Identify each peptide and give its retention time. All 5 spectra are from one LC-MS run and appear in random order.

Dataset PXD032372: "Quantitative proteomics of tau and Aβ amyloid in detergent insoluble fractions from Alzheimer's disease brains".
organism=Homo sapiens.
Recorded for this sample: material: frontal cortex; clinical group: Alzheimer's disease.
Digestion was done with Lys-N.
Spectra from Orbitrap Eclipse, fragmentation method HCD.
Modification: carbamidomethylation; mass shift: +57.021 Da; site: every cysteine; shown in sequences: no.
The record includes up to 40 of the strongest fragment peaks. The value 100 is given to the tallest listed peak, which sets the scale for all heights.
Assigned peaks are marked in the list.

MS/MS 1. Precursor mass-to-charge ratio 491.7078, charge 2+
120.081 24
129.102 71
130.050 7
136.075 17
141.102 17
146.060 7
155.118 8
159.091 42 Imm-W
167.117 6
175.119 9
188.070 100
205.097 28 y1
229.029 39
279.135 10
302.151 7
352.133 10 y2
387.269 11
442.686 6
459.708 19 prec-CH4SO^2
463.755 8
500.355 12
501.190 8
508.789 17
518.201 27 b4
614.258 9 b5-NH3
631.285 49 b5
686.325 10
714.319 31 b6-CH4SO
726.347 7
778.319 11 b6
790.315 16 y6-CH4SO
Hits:
1) KNCDLM(ox)W - very high, 99%
tR = 46.7 min

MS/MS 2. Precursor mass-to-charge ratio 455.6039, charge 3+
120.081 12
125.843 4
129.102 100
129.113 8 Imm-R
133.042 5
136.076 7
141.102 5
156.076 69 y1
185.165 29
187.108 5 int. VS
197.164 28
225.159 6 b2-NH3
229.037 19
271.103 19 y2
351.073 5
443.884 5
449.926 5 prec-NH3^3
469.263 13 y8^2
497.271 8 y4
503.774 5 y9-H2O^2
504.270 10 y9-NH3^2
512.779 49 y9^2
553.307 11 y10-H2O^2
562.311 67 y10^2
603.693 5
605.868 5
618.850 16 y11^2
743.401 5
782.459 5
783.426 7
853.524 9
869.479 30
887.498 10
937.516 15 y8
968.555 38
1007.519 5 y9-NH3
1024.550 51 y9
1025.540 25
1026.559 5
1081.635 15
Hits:
1) KIVSGNLRILDH - very high, 99%
tR = 45.5 min

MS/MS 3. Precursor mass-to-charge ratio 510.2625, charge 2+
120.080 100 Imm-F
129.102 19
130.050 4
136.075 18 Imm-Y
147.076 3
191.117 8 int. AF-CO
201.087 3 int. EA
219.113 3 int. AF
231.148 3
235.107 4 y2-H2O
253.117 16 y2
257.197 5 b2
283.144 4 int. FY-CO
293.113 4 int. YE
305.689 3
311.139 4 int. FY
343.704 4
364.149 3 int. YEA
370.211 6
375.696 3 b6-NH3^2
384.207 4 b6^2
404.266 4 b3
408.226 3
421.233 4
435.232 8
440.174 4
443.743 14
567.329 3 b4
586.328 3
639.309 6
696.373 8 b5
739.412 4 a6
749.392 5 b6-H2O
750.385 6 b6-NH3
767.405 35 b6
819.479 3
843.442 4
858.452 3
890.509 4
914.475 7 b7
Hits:
1) KKFYEAFS - very high, 99%
tR = 41.4 min

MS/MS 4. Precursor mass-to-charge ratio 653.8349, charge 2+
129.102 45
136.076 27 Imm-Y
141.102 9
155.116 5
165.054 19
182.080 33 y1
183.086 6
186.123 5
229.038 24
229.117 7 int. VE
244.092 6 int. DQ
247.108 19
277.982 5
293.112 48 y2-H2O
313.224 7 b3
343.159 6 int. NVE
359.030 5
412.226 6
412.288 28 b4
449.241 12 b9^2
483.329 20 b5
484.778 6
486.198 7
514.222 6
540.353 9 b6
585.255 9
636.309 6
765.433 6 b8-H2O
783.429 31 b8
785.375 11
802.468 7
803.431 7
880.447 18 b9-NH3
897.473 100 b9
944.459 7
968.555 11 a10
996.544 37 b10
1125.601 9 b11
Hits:
1) KAIVAGDQNVEY - very high, 99%
tR = 45.6 min

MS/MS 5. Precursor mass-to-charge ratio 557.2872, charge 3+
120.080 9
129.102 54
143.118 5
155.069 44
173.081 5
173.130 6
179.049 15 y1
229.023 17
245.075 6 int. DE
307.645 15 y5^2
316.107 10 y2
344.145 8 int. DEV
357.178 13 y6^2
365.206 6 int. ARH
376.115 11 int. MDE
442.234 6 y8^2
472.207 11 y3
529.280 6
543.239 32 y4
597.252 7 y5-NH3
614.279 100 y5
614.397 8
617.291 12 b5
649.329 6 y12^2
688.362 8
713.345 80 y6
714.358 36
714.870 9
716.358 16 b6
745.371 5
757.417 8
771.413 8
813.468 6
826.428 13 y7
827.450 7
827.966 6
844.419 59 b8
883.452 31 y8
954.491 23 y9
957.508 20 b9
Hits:
1) KLMDEVAGIVAARHC - very high, 99%
tR = 66.4 min